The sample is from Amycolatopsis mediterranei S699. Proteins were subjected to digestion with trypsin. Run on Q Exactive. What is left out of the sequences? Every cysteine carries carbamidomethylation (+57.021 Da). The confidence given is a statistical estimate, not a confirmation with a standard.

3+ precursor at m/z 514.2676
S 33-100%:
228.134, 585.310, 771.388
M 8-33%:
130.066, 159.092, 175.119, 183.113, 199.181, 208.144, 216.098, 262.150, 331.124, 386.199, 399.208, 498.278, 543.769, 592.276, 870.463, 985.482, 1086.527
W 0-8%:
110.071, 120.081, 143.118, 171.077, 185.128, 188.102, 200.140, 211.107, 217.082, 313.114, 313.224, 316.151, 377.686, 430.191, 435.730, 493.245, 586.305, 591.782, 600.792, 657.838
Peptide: GGLLNTDVWSVHSR (confidence 0.99)
Calculated mass: 1539.7794 Da; Matched intensity: 84%; Bond coverage: 11 of 13; Source protein: Dihydroxy-acid dehydratase (ilvD, A0A9R0U763); Protein's organism: Amycolatopsis mediterranei; Observed mass: 1539.781 Da; Order not shown by the fragments: G1-L3
Ions assigned: {"Imm-H": 110.071, "Imm-W": 159.092, "y1": 175.119, "internal NT-CO": 188.102, "a3": 200.140, "internal NT": 216.098, "internal TD": 217.082, "b3": 228.134, "y2": 262.150, "internal NTD-H2O": 313.114, "internal TDV": 316.151, "internal NTD": 331.124, "y6-NH3^2": 377.686, "y6^2": 386.199, "y3": 399.208, "internal NTDV": 430.191, "y7^2": 435.730, "y8^2": 493.245, "y4": 498.278, "y9^2": 543.769, "y5": 585.310, "y10-H2O^2": 591.782, "y10-NH3^2": 592.276, "y10^2": 600.792, "y6": 771.388, "y7": 870.463, "y8": 985.482, "y9": 1086.527}